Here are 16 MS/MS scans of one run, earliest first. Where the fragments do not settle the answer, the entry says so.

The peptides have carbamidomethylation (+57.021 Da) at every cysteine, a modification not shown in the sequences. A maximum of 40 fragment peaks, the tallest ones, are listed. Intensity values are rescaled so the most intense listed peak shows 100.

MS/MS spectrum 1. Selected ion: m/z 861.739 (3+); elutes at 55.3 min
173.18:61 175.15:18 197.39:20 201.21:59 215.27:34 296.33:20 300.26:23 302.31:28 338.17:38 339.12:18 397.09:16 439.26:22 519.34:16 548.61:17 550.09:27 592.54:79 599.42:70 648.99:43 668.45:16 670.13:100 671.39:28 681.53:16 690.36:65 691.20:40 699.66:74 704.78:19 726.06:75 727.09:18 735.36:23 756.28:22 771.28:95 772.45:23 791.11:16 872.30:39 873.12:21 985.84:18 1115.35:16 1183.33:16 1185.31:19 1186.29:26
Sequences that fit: {"SIVQGCHNSAELTAEITTACTYR selected as M+1": 0.85, "other": 0.15}
Ion assignments:
173.18 61 a(2)
175.15 18 y(1)
197.39 20 unassigned
201.21 59 b(2)
215.27 34 unassigned
296.33 20 unassigned
300.26 23 b(3)
302.31 28 unassigned
338.17 38 y(2)
339.12 18 unassigned
397.09 16 unassigned
439.26 22 y(3)
519.34 16 unassigned
548.61 17 unassigned
550.09 27 unassigned
592.54 79 b(11)++
599.42 70 y(4)
648.99 43 b(12)++
668.45 16 unassigned
670.13 100 y(5)
671.39 28 unassigned
681.53 16 unassigned
690.36 65 b(13)-H2O++
691.20 40 unassigned
699.66 74 b(13)++
704.78 19 unassigned
726.06 75 b(14)-H2O++
727.09 18 unassigned
735.36 23 unassigned
756.28 22 unassigned
771.28 95 y(6)
772.45 23 y(6) isotope
791.11 16 unassigned
872.30 39 y(7)
873.12 21 y(7) isotope
985.84 18 unassigned
1115.35 16 unassigned
1183.33 16 b(11) or y(21)-NH3++
1185.31 19 unassigned
1186.29 26 unassigned

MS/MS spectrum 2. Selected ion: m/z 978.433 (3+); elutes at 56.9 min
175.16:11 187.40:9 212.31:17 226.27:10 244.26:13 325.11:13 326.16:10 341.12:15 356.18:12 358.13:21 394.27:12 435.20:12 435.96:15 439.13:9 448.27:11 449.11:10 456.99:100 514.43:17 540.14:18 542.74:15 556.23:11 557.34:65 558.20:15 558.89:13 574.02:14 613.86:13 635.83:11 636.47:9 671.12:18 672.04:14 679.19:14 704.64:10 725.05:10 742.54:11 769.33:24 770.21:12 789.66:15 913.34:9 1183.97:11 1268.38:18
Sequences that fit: {"NDQDTWDYTNPNLSGQGDPGSNPNK[+43.0058]R": 0.35, "other": 0.65}
Ion assignments:
175.16 11 y(1)
187.40 9 unassigned
212.31 17 unassigned
226.27 10 unassigned
244.26 13 unassigned
325.11 13 unassigned
326.16 10 unassigned
341.12 15 b(3)-NH3
356.18 12 unassigned
358.13 21 b(3)
394.27 12 unassigned
435.20 12 unassigned
435.96 15 unassigned
439.13 9 unassigned
448.27 11 unassigned
449.11 10 unassigned
456.99 100 y(8)++
514.43 17 y(9)++
540.14 18 y(4)-NH3
542.74 15 y(10)++
556.23 11 b(5)-H2O
557.34 65 y(4)
558.20 15 y(4) isotope
558.89 13 unassigned
574.02 14 b(5)
613.86 13 unassigned
635.83 11 unassigned
636.47 9 unassigned
671.12 18 y(5)
672.04 14 unassigned
679.19 14 y(13)++
704.64 10 unassigned
725.05 10 unassigned
742.54 11 unassigned
769.33 24 unassigned
770.21 12 unassigned
789.66 15 b(13)++
913.34 9 unassigned
1183.97 11 unassigned
1268.38 18 unassigned

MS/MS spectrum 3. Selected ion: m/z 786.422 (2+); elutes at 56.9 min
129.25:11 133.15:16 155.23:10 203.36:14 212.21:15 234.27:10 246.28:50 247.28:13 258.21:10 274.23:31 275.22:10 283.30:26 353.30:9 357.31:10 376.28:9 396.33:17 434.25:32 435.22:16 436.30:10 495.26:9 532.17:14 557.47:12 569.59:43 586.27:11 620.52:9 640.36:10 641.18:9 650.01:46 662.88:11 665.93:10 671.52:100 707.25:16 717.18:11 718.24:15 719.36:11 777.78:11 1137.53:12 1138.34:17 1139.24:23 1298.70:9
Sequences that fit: {"VMPNAIVQSVGVSGGR selected as M+1": 0.20, "VMPNAIVQ[+0.9840]SVGVSGGR": 0.10, "other": 0.70}
Either deamidation, or the instrument picked a heavier isotope.
Ion assignments for the first candidate:
129.25 11 unassigned
133.15 16 unassigned
155.23 10 unassigned
203.36 14 unassigned
212.21 15 unassigned
234.27 10 unassigned
246.28 50 unassigned
247.28 13 unassigned
258.21 10 unassigned
274.23 31 unassigned
275.22 10 unassigned
283.30 26 unassigned
353.30 9 unassigned
357.31 10 unassigned
376.28 9 y(4)
396.33 17 unassigned
434.25 32 unassigned
435.22 16 unassigned
436.30 10 unassigned
495.26 9 b(5)-H2O
532.17 14 y(6)
557.47 12 unassigned
569.59 43 unassigned
586.27 11 unassigned
620.52 9 unassigned
640.36 10 unassigned
641.18 9 unassigned
650.01 46 unassigned
662.88 11 unassigned
665.93 10 unassigned
671.52 100 unassigned
707.25 16 b(7)-H2O
717.18 11 unassigned
718.24 15 y(8)
719.36 11 unassigned
777.78 11 unassigned
1137.53 12 unassigned
1138.34 17 unassigned
1139.24 23 unassigned
1298.70 9 unassigned

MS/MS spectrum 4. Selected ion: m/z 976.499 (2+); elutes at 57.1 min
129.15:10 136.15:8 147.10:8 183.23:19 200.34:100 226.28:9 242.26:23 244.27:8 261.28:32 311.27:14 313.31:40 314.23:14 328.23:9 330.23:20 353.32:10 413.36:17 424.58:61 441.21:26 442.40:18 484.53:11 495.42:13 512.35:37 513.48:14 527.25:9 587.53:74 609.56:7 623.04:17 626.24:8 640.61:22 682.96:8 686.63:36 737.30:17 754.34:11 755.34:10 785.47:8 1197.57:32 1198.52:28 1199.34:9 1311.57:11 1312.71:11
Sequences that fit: {"AQIQAQNPSIDVVYYNK selected as M+1": 0.75, "AQIQAQN[+0.9840]PSIDVVYYNK": 0.10, "other": 0.15}
Either deamidation, or the instrument picked a heavier isotope.
Ion assignments for the first candidate:
129.15 10 y(1)-H2O
136.15 8 imm Y
147.10 8 y(1)
183.23 19 b(2)-NH3
200.34 100 b(2)
226.28 9 unassigned
242.26 23 unassigned
244.27 8 y(2)-NH3
261.28 32 y(2)
311.27 14 unassigned
313.31 40 b(3)
314.23 14 unassigned
328.23 9 unassigned
330.23 20 unassigned
353.32 10 unassigned
413.36 17 a(4)
424.58 61 y(3)
441.21 26 b(4)
442.40 18 unassigned
484.53 11 a(5)
495.42 13 b(5)-NH3
512.35 37 b(5)
513.48 14 b(5) isotope
527.25 9 unassigned
587.53 74 y(4)
609.56 7 unassigned
623.04 17 unassigned
626.24 8 unassigned
640.61 22 b(6)
682.96 8 unassigned
686.63 36 y(5)
737.30 17 b(7)-NH3
754.34 11 b(7)
755.34 10 unassigned
785.47 8 y(6)
1197.57 32 y(10)
1198.52 28 y(10) isotope
1199.34 9 unassigned
1311.57 11 y(11)
1312.71 11 y(11) isotope

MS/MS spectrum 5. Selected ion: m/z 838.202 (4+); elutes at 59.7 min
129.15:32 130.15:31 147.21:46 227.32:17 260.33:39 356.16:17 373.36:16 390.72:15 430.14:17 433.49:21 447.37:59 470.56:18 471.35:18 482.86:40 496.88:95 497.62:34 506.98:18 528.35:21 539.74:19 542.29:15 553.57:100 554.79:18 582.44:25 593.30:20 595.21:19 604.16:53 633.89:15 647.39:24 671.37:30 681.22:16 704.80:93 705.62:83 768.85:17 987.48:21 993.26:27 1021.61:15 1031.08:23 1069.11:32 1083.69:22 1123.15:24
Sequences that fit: {"RRPTPATLVLTSDQSSPEIDEDRIPNSLLK selected as M+1": 0.75, "RRPTPATLVLTSDQ[+0.9840]SSPEIDEDRIPNSLLK": 0.05, "other": 0.20}
Ion assignments for the first candidate:
129.15 32 a(1) or y(1)-H2O
130.15 31 unassigned
147.21 46 y(1)
227.32 17 unassigned
260.33 39 y(2)
356.16 17 unassigned
373.36 16 y(3)
390.72 15 b(7)++
430.14 17 unassigned
433.49 21 unassigned
447.37 59 b(8)++
470.56 18 unassigned
471.35 18 unassigned
482.86 40 unassigned
496.88 95 b(9)++
497.62 34 unassigned
506.98 18 unassigned
528.35 21 y(9)++
539.74 19 unassigned
542.29 15 b(15)+++
553.57 100 b(10)++
554.79 18 unassigned
582.44 25 unassigned
593.30 20 y(10)++
595.21 19 unassigned
604.16 53 b(11)++
633.89 15 unassigned
647.39 24 b(12)++
671.37 30 y(6)
681.22 16 unassigned
704.80 93 b(13)++
705.62 83 unassigned
768.85 17 b(14)++
987.48 21 unassigned
993.26 27 b(27)+++
1021.61 15 unassigned
1031.08 23 unassigned
1069.11 32 unassigned
1083.69 22 unassigned
1123.15 24 unassigned

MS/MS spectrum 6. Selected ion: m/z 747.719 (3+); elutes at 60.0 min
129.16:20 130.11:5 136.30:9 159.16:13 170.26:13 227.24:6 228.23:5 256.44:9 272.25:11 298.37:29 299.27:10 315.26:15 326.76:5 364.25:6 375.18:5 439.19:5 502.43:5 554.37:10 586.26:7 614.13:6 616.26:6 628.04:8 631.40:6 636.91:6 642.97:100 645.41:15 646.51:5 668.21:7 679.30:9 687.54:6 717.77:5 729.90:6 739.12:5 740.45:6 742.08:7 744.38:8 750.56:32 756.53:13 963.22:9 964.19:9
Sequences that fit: {"WKPPMIDNPNYQGIWKPR selected as M+1": 0.55, "WKPPMIDNPN[+0.9840]YQGIWKPR": 0.05, "WKPPMIDNPNYQ[+0.9840]GIWKPR": 0.05, "WKPPMIDN[+0.9840]PNYQGIWKPR": 0.05, "other": 0.30}
Ion assignments for the first candidate:
129.16 20 unassigned
130.11 5 unassigned
136.30 9 imm Y
159.16 13 imm W
170.26 13 unassigned
227.24 6 unassigned
228.23 5 unassigned
256.44 9 unassigned
272.25 11 y(2)
298.37 29 b(2)-NH3
299.27 10 unassigned
315.26 15 b(2)
326.76 5 unassigned
364.25 6 unassigned
375.18 5 unassigned
439.19 5 unassigned
502.43 5 unassigned
554.37 10 unassigned
586.26 7 y(4)
614.13 6 unassigned
616.26 6 unassigned
628.04 8 unassigned
631.40 6 unassigned
636.91 6 unassigned
642.97 100 y(16)+++
645.41 15 unassigned
646.51 5 unassigned
668.21 7 unassigned
679.30 9 b(11)++
687.54 6 unassigned
717.77 5 unassigned
729.90 6 unassigned
739.12 5 unassigned
740.45 6 unassigned
742.08 7 unassigned
744.38 8 y(12)++
750.56 32 unassigned
756.53 13 y(6)
963.22 9 unassigned
964.19 9 unassigned

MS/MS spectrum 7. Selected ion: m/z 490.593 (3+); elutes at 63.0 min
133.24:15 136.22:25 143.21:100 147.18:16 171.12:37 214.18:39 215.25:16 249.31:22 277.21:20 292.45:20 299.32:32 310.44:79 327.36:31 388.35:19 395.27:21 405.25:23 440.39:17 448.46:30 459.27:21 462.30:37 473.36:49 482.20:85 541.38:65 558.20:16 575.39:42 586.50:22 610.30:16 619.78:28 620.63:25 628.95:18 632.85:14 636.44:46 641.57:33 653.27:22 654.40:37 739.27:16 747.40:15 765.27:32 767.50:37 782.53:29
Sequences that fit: {"GLQYLLEK[+43.0058]GDYK": 0.90}
Ion assignments:
133.24 15 unassigned
136.22 25 imm Y
143.21 100 a(2)
147.18 16 y(1)
171.12 37 b(2)
214.18 39 unassigned
215.25 16 unassigned
249.31 22 unassigned
277.21 20 unassigned
292.45 20 unassigned
299.32 32 b(3)
310.44 79 y(2)
327.36 31 y(5)++
388.35 19 unassigned
395.27 21 unassigned
405.25 23 unassigned
440.39 17 unassigned
448.46 30 y(7)++
459.27 21 unassigned
462.30 37 b(4)
473.36 49 unassigned
482.20 85 y(4)
541.38 65 unassigned
558.20 16 unassigned
575.39 42 b(5)
586.50 22 y(9)++
610.30 16 unassigned
619.78 28 unassigned
620.63 25 unassigned
628.95 18 unassigned
632.85 14 unassigned
636.44 46 unassigned
641.57 33 unassigned
653.27 22 y(5)
654.40 37 unassigned
739.27 16 unassigned
747.40 15 unassigned
765.27 32 unassigned
767.50 37 unassigned
782.53 29 y(6)

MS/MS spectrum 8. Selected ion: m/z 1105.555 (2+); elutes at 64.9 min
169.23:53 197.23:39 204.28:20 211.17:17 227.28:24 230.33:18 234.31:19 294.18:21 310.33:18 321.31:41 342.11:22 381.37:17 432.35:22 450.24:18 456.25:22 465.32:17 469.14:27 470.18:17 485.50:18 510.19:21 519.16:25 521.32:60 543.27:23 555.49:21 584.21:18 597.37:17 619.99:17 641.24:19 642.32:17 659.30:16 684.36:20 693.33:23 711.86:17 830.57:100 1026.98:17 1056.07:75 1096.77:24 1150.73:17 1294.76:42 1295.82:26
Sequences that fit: {"VPPFN[+0.9840]SSGEPGNPVPLVAESSK": 0.40, "VPPFNSSGEPGN[+0.9840]PVPLVAESSK": 0.30, "VPPFNSSGEPGNPVPLVAESSK selected as M+1": 0.05, "other": 0.25}
Ion assignments for the first candidate:
169.23 53 a(2)
197.23 39 b(2)
204.28 20 unassigned
211.17 17 unassigned
227.28 24 unassigned
230.33 18 unassigned
234.31 19 y(2)
294.18 21 b(3)
310.33 18 unassigned
321.31 41 y(3)
342.11 22 unassigned
381.37 17 unassigned
432.35 22 y(4)-H2O
450.24 18 y(4)
456.25 22 unassigned
465.32 17 unassigned
469.14 27 unassigned
470.18 17 unassigned
485.50 18 unassigned
510.19 21 unassigned
519.16 25 unassigned
521.32 60 y(5)
543.27 23 unassigned
555.49 21 unassigned
584.21 18 unassigned
597.37 17 unassigned
619.99 17 unassigned
641.24 19 unassigned
642.32 17 unassigned
659.30 16 unassigned
684.36 20 unassigned
693.33 23 unassigned
711.86 17 unassigned
830.57 100 y(8)
1026.98 17 unassigned
1056.07 75 y(21)++
1096.77 24 p-H2O++
1150.73 17 unassigned
1294.76 42 y(13)
1295.82 26 y(13) isotope

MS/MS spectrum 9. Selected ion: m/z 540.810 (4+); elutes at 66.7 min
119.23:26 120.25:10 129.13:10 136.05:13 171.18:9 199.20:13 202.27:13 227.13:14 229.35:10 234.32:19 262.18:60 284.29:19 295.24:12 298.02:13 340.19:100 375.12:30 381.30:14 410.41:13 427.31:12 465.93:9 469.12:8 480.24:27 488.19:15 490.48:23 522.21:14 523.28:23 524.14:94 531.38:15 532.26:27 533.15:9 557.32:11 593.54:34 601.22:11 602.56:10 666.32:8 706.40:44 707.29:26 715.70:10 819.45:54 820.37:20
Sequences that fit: no confident match

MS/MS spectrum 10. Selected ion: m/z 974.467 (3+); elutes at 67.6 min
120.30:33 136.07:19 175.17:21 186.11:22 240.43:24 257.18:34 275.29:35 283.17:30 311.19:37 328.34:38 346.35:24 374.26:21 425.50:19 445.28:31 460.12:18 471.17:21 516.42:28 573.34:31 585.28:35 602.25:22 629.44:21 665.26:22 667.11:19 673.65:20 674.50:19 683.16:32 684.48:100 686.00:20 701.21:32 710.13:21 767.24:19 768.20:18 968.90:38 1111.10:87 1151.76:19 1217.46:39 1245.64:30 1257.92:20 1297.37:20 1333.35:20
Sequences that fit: {"QGAACNVWYLN[+0.9840]SVEMESLTGHQAVQK": 0.40, "QGAACNVWYLNSVEMESLTGHQAVQK selected as M+1": 0.25, "other": 0.35}
Either deamidation, or the instrument picked a heavier isotope.
Ion assignments for the first candidate:
120.30 33 unassigned
136.07 19 imm Y
175.17 21 unassigned
186.11 22 b(2)
240.43 24 unassigned
257.18 34 b(3)
275.29 35 y(2)
283.17 30 unassigned
311.19 37 b(4)-NH3
328.34 38 unassigned
346.35 24 unassigned
374.26 21 y(3)
425.50 19 unassigned
445.28 31 y(4)
460.12 18 a(5)
471.17 21 b(5)-NH3
516.42 28 unassigned
573.34 31 y(5)
585.28 35 unassigned
602.25 22 b(6)
629.44 21 unassigned
665.26 22 unassigned
667.11 19 unassigned
673.65 20 unassigned
674.50 19 unassigned
683.16 32 unassigned
684.48 100 unassigned
686.00 20 unassigned
701.21 32 b(7)
710.13 21 unassigned
767.24 19 unassigned
768.20 18 unassigned
968.90 38 unassigned
1111.10 87 y(19)++
1151.76 19 y(20)-H2O++
1217.46 39 y(21)++
1245.64 30 unassigned
1257.92 20 unassigned
1297.37 20 y(22)++
1333.35 20 y(23)++

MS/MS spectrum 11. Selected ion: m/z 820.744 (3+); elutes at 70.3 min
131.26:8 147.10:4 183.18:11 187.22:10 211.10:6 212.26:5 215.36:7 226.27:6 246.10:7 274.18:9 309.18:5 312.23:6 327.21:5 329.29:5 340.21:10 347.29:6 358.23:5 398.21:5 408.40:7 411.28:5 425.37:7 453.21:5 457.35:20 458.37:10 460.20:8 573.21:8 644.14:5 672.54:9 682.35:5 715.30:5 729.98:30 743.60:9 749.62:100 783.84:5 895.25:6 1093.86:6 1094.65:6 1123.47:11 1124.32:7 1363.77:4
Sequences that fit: {"LTPLEACAHSFFDELRDPNVK selected as M+1": 0.45, "ATGKSAEESPSGTLEATEKEPVNK": 0.10, "other": 0.45}
Ion assignments for the first candidate:
131.26 8 unassigned
147.10 4 y(1)
183.18 11 unassigned
187.22 10 a(2)
211.10 6 unassigned
212.26 5 unassigned
215.36 7 b(2)
226.27 6 unassigned
246.10 7 y(2)
274.18 9 unassigned
309.18 5 unassigned
312.23 6 b(3)
327.21 5 unassigned
329.29 5 unassigned
340.21 10 unassigned
347.29 6 unassigned
358.23 5 unassigned
398.21 5 unassigned
408.40 7 unassigned
411.28 5 unassigned
425.37 7 b(4)
453.21 5 unassigned
457.35 20 y(4)
458.37 10 unassigned
460.20 8 unassigned
573.21 8 unassigned
644.14 5 unassigned
672.54 9 unassigned
682.35 5 unassigned
715.30 5 unassigned
729.98 30 unassigned
743.60 9 unassigned
749.62 100 unassigned
783.84 5 unassigned
895.25 6 unassigned
1093.86 6 unassigned
1094.65 6 unassigned
1123.47 11 y(19)++
1124.32 7 unassigned
1363.77 4 unassigned

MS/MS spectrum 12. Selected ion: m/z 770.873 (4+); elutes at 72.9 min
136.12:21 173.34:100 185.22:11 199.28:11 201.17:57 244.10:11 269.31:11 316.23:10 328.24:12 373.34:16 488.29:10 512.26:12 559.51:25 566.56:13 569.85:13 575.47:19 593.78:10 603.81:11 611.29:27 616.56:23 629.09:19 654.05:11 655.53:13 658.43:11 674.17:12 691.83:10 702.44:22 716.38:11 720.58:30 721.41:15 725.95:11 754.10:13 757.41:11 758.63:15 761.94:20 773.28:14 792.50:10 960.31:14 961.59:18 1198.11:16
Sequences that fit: {"TVLDSGISELM[+15.9949]THMWFVMHQPHAGNPK selected as M+1": 0.35, "TVLDSGISELMTHMWFVM[+15.9949]HQ[+0.9840]PHAGNPK": 0.05, "TVLDSGISELM[+15.9949]THMWFVMHQ[+0.9840]PHAGNPK": 0.05, "TVLDSGISELM[+15.9949]THMWFVMHQPHAGN[+0.9840]PK": 0.05, "other": 0.50}
Ion assignments for the first candidate:
136.12 21 unassigned
173.34 100 a(2)
185.22 11 unassigned
199.28 11 unassigned
201.17 57 b(2)
244.10 11 y(2)
269.31 11 unassigned
316.23 10 unassigned
328.24 12 unassigned
373.34 16 unassigned
488.29 10 a(5)
512.26 12 unassigned
559.51 25 unassigned
566.56 13 unassigned
569.85 13 unassigned
575.47 19 unassigned
593.78 10 unassigned
603.81 11 unassigned
611.29 27 unassigned
616.56 23 unassigned
629.09 19 unassigned
654.05 11 unassigned
655.53 13 unassigned
658.43 11 a(7)
674.17 12 unassigned
691.83 10 b(13)-H2O++
702.44 22 y(7)-H2O
716.38 11 unassigned
720.58 30 y(7)
721.41 15 y(7) isotope
725.95 11 unassigned
754.10 13 unassigned
757.41 11 b(14)-H2O++
758.63 15 unassigned
761.94 20 unassigned
773.28 14 b(8)
792.50 10 unassigned
960.31 14 unassigned
961.59 18 unassigned
1198.11 16 unassigned

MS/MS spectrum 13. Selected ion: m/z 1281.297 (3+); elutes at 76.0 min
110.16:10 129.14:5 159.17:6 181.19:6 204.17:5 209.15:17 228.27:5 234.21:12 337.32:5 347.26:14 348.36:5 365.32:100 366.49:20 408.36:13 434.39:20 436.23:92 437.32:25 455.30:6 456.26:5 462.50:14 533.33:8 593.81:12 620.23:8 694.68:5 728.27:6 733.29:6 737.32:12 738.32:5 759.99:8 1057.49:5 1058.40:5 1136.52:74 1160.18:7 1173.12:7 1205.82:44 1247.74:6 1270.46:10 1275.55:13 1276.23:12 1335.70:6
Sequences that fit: {"VQHAPPEMGPQPSAEASWQFFMSDKPLNLSVSLSK selected as M+1": 0.50, "VQHAPPEMGPQPSAEASWQFFMSDKPLN[+0.9840]LSVSLSK": 0.25, "VQHAPPEMGPQPSAEASWQ[+0.9840]FFMSDKPLNLSVSLSK": 0.10, "other": 0.15}
Ion assignments for the first candidate:
110.16 10 imm H
129.14 5 y(1)-H2O
159.17 6 imm W
181.19 6 unassigned
204.17 5 unassigned
209.15 17 unassigned
228.27 5 b(2)
234.21 12 y(2)
337.32 5 a(3)
347.26 14 y(3)
348.36 5 unassigned
365.32 100 b(3)
366.49 20 b(3) isotope
408.36 13 a(4)
434.39 20 y(4)
436.23 92 b(4)
437.32 25 b(4) isotope
455.30 6 unassigned
456.26 5 unassigned
462.50 14 unassigned
533.33 8 unassigned
593.81 12 y(11)++
620.23 8 y(6)
694.68 5 y(13)++
728.27 6 unassigned
733.29 6 unassigned
737.32 12 unassigned
738.32 5 unassigned
759.99 8 y(14)++
1057.49 5 unassigned
1058.40 5 unassigned
1136.52 74 unassigned
1160.18 7 unassigned
1173.12 7 unassigned
1205.82 44 unassigned
1247.74 6 unassigned
1270.46 10 unassigned
1275.55 13 unassigned
1276.23 12 unassigned
1335.70 6 unassigned

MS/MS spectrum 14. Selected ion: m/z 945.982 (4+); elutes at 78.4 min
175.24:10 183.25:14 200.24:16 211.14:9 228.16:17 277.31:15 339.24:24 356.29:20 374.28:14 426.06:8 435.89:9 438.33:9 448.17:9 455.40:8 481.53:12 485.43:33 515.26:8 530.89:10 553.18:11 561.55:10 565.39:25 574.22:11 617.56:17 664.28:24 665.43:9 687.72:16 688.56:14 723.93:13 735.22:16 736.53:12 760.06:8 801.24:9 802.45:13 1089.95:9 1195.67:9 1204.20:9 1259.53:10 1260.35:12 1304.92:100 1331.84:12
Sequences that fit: {"QVQVDCACVLPAQ[+0.9840]EPHLHPLLPDLLNSAVFQDR": 0.40, "QVQVDCACVLPAQEPHLHPLLPDLLNSAVFQDR selected as M+1": 0.25, "QVQVDCACVLPAQEPHLHPLLPDLLN[+0.9840]SAVFQDR": 0.10, "other": 0.25}
Ion assignments for the first candidate:
175.24 10 y(1)
183.25 14 unassigned
200.24 16 a(2)
211.14 9 b(2)-NH3
228.16 17 b(2)
277.31 15 unassigned
339.24 24 b(3)-NH3
356.29 20 b(3)
374.28 14 unassigned
426.06 8 unassigned
435.89 9 unassigned
438.33 9 b(4)-NH3
448.17 9 unassigned
455.40 8 b(4)
481.53 12 unassigned
485.43 33 unassigned
515.26 8 unassigned
530.89 10 b(9)++
553.18 11 unassigned
561.55 10 unassigned
565.39 25 y(4)
574.22 11 unassigned
617.56 17 unassigned
664.28 24 y(5)
665.43 9 y(5) isotope
687.72 16 unassigned
688.56 14 unassigned
723.93 13 unassigned
735.22 16 y(6)
736.53 12 unassigned
760.06 8 unassigned
801.24 9 y(14)++ or b(7)
802.45 13 unassigned
1089.95 9 unassigned
1195.67 9 unassigned
1204.20 9 b(21)++
1259.53 10 unassigned
1260.35 12 unassigned
1304.92 100 y(23)++
1331.84 12 unassigned

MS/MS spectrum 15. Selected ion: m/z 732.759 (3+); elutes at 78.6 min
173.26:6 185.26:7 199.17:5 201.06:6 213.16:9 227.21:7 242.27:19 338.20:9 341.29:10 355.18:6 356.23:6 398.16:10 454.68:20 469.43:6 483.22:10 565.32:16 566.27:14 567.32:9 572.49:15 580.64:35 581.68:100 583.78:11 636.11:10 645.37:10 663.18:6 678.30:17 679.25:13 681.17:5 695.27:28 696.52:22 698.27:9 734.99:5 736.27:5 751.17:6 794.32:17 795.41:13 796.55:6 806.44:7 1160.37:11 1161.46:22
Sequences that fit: {"VLQQLLVLQPEQQLNIYR selected as M+1": 0.65, "VLQQ[+0.9840]LLVLQPEQQLNIYR": 0.10, "other": 0.25}
Ion assignments for the first candidate:
173.26 6 unassigned
185.26 7 a(2)
199.17 5 unassigned
201.06 6 unassigned
213.16 9 b(2)
227.21 7 unassigned
242.27 19 unassigned
338.20 9 y(2)
341.29 10 b(3)
355.18 6 unassigned
356.23 6 unassigned
398.16 10 unassigned
454.68 20 unassigned
469.43 6 b(4)
483.22 10 unassigned
565.32 16 y(4)
566.27 14 unassigned
567.32 9 unassigned
572.49 15 unassigned
580.64 35 y(9)++
581.68 100 unassigned
583.78 11 unassigned
636.11 10 unassigned
645.37 10 unassigned
663.18 6 unassigned
678.30 17 y(5)
679.25 13 unassigned
681.17 5 unassigned
695.27 28 b(6) or b(12)++
696.52 22 unassigned
698.27 9 unassigned
734.99 5 unassigned
736.27 5 unassigned
751.17 6 unassigned
794.32 17 b(7)
795.41 13 unassigned
796.55 6 unassigned
806.44 7 y(6)
1160.37 11 y(9)
1161.46 22 unassigned

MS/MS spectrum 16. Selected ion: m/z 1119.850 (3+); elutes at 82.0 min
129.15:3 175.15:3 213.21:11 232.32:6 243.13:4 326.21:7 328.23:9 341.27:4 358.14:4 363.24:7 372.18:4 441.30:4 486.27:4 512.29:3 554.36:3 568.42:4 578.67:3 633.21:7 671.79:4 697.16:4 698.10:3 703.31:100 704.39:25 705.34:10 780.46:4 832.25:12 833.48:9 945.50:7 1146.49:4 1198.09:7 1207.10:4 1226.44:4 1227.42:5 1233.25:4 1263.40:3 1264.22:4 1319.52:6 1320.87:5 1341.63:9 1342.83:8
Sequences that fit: {"KTQQFFDEMADPDLLEESSSLLEPNEMGR selected as M+1": 0.75, "other": 0.25}
Ion assignments:
129.15 3 unassigned
175.15 3 y(1)
213.21 11 b(2)-NH3
232.32 6 unassigned
243.13 4 unassigned
326.21 7 unassigned
328.23 9 unassigned
341.27 4 b(3)-NH3
358.14 4 b(3)
363.24 7 y(3)
372.18 4 unassigned
441.30 4 unassigned
486.27 4 b(4)
512.29 3 unassigned
554.36 3 unassigned
568.42 4 unassigned
578.67 3 unassigned
633.21 7 b(5)
671.79 4 unassigned
697.16 4 unassigned
698.10 3 unassigned
703.31 100 y(6)
704.39 25 y(6) isotope
705.34 10 unassigned
780.46 4 b(6)
832.25 12 y(7)
833.48 9 unassigned
945.50 7 y(8)
1146.49 4 unassigned
1198.09 7 unassigned
1207.10 4 unassigned
1226.44 4 b(10)
1227.42 5 unassigned
1233.25 4 unassigned
1263.40 3 b(22)++
1264.22 4 unassigned
1319.52 6 y(12)
1320.87 5 unassigned
1341.63 9 b(11)
1342.83 8 b(11) isotope

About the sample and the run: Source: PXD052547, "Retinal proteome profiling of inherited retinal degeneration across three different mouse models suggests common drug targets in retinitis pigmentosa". The sample was prepared from Mus musculus. Sample conditions: material: retina; genotype: RhoP23H/WT heterozygous; health: retinitis pigmentosa model (autosomal dominant). The protein sample was treated with trypsin for digestion. Peptides were fragmented with HCD and the spectra were recorded on Orbitrap Fusion Lumos. MS2 resolution: low (0.5 m/z tolerance).